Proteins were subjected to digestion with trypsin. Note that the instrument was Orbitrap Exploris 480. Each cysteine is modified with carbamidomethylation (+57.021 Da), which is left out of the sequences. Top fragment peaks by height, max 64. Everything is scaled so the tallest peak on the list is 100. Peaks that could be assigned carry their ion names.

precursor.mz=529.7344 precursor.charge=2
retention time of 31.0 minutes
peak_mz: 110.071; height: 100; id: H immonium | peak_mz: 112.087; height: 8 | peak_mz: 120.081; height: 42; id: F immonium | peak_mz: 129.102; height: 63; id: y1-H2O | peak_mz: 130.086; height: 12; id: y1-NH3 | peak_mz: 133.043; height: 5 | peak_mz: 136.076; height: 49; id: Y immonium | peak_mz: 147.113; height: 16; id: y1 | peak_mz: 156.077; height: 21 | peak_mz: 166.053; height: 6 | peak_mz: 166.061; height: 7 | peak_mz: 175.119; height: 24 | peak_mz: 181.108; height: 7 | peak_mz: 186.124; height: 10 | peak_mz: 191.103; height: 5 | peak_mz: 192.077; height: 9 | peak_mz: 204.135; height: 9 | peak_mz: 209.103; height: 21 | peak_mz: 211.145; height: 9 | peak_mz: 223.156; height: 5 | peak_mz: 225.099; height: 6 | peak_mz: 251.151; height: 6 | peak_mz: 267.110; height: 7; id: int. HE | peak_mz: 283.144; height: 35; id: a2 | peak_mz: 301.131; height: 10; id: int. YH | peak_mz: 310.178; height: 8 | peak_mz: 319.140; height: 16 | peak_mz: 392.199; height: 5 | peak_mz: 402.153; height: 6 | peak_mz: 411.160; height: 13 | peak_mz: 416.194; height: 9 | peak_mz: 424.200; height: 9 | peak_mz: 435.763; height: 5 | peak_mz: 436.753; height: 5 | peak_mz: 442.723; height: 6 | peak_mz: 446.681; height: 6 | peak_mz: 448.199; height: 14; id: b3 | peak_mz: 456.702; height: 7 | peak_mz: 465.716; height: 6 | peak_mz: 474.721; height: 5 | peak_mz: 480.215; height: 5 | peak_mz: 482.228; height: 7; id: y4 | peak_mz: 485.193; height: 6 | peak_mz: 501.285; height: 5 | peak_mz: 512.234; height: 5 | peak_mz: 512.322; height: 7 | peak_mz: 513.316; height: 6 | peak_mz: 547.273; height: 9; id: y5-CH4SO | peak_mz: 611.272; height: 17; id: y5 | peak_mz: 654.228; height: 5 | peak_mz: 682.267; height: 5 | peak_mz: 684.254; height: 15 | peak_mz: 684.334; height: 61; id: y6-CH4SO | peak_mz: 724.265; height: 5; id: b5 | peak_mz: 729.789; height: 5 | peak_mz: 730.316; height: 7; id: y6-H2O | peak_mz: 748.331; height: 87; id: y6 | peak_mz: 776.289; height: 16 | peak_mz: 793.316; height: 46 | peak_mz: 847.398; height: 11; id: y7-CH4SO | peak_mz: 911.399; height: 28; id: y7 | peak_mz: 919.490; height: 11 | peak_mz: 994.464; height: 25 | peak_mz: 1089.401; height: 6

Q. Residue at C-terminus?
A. Lysine [K].

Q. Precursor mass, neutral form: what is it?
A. Subtract 1.00728 from the m/z and multiply the result by 2: 1057.454 Da.

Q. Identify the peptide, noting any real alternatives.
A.
1) FYHEM[Oxidation]STK | 99%

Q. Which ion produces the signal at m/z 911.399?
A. For m/z 911.399, the assignment is y7: the last 7 residues (YHEMSTK), charge 1+.

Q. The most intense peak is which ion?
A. What appears at m/z 110.071 is H immonium, namely the immonium ion of histidine.

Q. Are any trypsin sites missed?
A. None present.

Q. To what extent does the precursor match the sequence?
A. The deviation from the calculated m/z of 529.7342 is +0.3 ppm.